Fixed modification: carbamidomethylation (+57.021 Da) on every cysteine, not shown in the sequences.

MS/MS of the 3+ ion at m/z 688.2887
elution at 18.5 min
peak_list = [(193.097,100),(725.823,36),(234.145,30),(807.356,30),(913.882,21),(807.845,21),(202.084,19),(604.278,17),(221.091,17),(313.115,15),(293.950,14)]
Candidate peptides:
1. GYNDYNESDIEREDESK, fairly high, 90%
Mods: none; Bond coverage: 5 of 16; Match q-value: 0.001; Observed mass: 2061.844 Da; Order not shown by the fragments: G1-Y2, N3-D4, N6-E7, S8-E15, S16-K17
Labelled peaks: y2 (234.145); y10++ (604.278); y12++ (725.823); y13++ (807.356); b2 (221.091); a2 (193.097)

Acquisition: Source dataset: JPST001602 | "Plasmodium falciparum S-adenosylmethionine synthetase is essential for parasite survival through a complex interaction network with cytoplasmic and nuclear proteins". enzyme=trypsin. Fragmentation was carried out by HCD.